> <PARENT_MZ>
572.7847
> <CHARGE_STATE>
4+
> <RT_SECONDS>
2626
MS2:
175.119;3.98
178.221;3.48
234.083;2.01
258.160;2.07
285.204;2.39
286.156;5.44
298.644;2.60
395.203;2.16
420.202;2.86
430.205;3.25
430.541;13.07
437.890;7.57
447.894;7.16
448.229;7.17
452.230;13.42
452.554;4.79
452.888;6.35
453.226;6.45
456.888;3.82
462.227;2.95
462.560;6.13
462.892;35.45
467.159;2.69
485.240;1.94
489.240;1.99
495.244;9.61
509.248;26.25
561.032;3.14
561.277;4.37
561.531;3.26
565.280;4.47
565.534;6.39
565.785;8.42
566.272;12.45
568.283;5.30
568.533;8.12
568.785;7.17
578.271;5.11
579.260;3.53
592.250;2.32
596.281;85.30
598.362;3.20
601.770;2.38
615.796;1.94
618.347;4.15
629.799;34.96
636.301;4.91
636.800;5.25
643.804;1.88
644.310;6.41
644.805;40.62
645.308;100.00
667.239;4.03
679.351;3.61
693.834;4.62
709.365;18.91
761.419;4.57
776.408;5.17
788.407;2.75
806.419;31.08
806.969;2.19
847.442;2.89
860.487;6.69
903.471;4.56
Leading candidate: KREEAPSLRPAPPPISGGGYR and an iron(III) ion in place of three protons (+52.911 Da), position not fixed by the fragments [good]
Assigned peaks: y(1) +R (175.119), y(3) +GY (395.203), y(4) +G (452.230), y(5) +G (509.248), y(6) +S (596.281), y(6)²⁺ (298.644), y(7) +I (709.365), y(8) +P (806.419), y(9) +P (903.471), b(2) +KR (285.204), b(3) +E(+52.91) (467.159), b(3)²⁺ (234.083), b(5) +EA (667.239), b(11)²⁺ (644.805), b(11)³⁺ (430.205), b(12)³⁺ +P (462.560), y(6)-H2O (578.271), y(6)-NH3 (579.260), y(8)-H2O (788.407), precursor-H2O⁴⁺ (568.283), precursor-NH3⁴⁺ (568.533), precursor-NH3⁴⁺ M+1 (568.785)

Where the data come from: The biological material was derived from Macaca mulatta. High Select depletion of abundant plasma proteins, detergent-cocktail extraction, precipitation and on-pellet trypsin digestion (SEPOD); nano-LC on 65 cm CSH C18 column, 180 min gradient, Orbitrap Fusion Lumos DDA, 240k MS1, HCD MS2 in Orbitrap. Recorded for this sample: material: depleted plasma; health: cortical injury of primary motor cortex; time: 14 days after injury (before second infusion). Proteins were proteolysed with trypsin. Instrument: Orbitrap Fusion Lumos; fragmentation: HCD.